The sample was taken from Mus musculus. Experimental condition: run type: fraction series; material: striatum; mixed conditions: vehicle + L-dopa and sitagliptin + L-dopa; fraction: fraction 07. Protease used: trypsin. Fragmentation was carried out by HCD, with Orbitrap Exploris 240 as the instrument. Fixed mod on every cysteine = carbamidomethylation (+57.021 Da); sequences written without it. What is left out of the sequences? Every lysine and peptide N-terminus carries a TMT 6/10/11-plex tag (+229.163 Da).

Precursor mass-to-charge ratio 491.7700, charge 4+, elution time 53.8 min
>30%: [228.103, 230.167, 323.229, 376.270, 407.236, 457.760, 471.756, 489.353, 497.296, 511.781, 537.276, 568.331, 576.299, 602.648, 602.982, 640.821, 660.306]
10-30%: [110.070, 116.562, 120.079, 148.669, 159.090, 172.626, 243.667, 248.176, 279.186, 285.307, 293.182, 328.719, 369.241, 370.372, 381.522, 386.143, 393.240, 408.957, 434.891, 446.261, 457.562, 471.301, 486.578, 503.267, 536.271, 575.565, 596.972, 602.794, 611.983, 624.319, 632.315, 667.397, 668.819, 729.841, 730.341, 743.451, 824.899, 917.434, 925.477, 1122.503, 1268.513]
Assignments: tag ion = 230.17; b3++ = 293.18; y3++ = 323.23; y1 = 376.27; b5++ = 407.24; y5++ = 446.26; b6++ = 471.76; y2 = 489.35; b2-NH3 = 497.30; y6-NH3++ = 503.27; y6++ = 511.78; b7++ = 537.28; b3-NH3 = 568.33; y7++ = 576.30; b8++ = 602.79; y8++ = 640.82; b9++ = 660.31; b4-NH3 = 667.40; b10-NH3++ = 729.84; b10-NH3++ 13C = 730.34; y4-NH3 = 743.45; b6-NH3 = 925.48
Best match: RQAVEEMMDRIK - 0.99
Precursor mass error: -12.2 ppm | Intensity explained: 58% | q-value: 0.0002 | Protein match: Shootin-1 (Shtn1, Q8K2Q9) | Protein positions: 407-418 | Organism: Mus musculus